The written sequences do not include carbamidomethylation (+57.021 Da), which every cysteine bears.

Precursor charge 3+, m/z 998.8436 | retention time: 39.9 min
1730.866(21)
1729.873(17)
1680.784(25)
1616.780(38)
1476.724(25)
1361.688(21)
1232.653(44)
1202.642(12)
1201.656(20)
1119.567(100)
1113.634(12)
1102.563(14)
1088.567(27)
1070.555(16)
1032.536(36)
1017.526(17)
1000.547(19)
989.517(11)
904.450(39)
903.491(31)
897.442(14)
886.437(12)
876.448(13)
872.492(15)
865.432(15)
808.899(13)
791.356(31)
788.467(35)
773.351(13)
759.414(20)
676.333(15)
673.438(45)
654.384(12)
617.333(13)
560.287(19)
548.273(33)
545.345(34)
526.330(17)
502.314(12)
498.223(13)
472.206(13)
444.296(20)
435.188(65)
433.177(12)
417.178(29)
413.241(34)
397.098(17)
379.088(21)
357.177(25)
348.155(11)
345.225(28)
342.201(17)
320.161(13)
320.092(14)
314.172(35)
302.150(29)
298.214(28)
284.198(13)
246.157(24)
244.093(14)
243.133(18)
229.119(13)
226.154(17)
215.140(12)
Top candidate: (+27.99)-YKDLQDIIAILGM(+15.99)DELSEDDKTVVAR
P(correct): 90%
Next best: nothing close
Molecular formula: C129H212N32O47S | Monoisotopic mass: 2993.4903 Da | Precursor error: +6.2 ppm | Share of listed intensity explained: 81% | From protein: ATP synthase subunit beta (atpD, A0A0K2G7Z8) | Observed mass: 2993.509 Da | Order not shown by the fragments: Y1-K2, G12-M13, A25-R26
Fragment assignments:
1730.866(21) y16-CH4SO 13C
1729.873(17) y16-CH4SO
1680.784(25) y15
1616.780(38) b14-NH3
1476.724(25) y13
1361.688(21) y12
1232.653(44) y11
1202.642(12) none
1201.656(20) b10
1119.567(100) y10
1113.634(12) none
1102.563(14) none
1088.567(27) b9
1070.555(16) b9-H2O
1032.536(36) y9
1017.526(17) b8
1000.547(19) none
989.517(11) none
904.450(39) b7
903.491(31) y8
897.442(14) y16²⁺
886.437(12) b7-H2O
876.448(13) a7
872.492(15) none
865.432(15) y16-CH4SO²⁺
808.899(13) b14-NH3²⁺
791.356(31) b6
788.467(35) y7
773.351(13) b6-H2O
759.414(20) none
676.333(15) b5
673.438(45) y6
654.384(12) none
617.333(13) none
560.287(19) y10²⁺
548.273(33) b4
545.345(34) y5
526.330(17) none
502.314(12) none
498.223(13) none
472.206(13) int(DLQD)
444.296(20) y4
435.188(65) b3
433.177(12) int(LGM(+15.99)D)
417.178(29) b3-H2O
413.241(34) int(DIIA)
397.098(17) none
379.088(21) none
357.177(25) int(DLQ)
348.155(11) none
345.225(28) y3
342.201(17) int(DII)
320.161(13) b2
320.092(14) int(GM(+15.99)D)
314.172(35) none
302.150(29) b2-H2O
298.214(28) int(IIA)
284.198(13) int(ILG)
246.157(24) y2
244.093(14) int(QD)
243.133(18) int(EL)
229.119(13) int(DL)
226.154(17) none
215.140(12) int(EL-CO)

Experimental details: Organism of origin: Nitrospira moscoviensis. Conditions of this sample: strain: M-1; genome: NZ_CP011801.1; material: cells; medium: NOB mineral salts medium with nitrite; setting: membrane bioreactor, steady state; extract: membrane protein fraction (DDM solubilised). The enzyme used for digestion was trypsin. The instrument in this experiment was Q Exactive.